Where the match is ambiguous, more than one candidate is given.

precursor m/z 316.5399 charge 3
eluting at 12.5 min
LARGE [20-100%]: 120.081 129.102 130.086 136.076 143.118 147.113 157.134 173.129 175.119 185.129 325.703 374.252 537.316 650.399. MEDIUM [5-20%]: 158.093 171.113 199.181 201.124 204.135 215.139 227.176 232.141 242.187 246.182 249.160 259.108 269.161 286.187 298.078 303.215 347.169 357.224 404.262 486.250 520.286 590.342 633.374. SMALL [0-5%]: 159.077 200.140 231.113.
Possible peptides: {"LAILYAKR": 0.99}
Modified residues: none
Calculated mass: 946.5964 Da
Error: +1.6 ppm
Explained intensity: 53%
Species: Mus musculus
Order not shown by the fragments: L1-A2
Annotation: {"immonium Y": 136.08, "a2": 157.13, "y1-NH3": 158.09, "y1": 175.12, "b2": 185.13, "int(IL-CO)": 199.18, "int(AK)": 200.14, "int(IL)": 227.18, "y4(2+)": 269.16, "y2-NH3": 286.19, "y2": 303.22, "y5(2+)": 325.70, "y3-NH3": 357.22, "y3": 374.25, "y4-NH3": 520.29, "y4": 537.32, "y5-NH3": 633.37, "y5": 650.40}

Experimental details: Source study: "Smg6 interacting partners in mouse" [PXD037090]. The sample comes from Mus musculus. Sample details: material: chromatoid body from testis; genotype: Smg6 germ-cell conditional knockout (Ngn3-Cre); extract: DDX4 immunoprecipitation (chromatoid body isolation). Proteolytic enzyme: trypsin. Spectra were recorded on LTQ Orbitrap Elite using HCD fragmentation.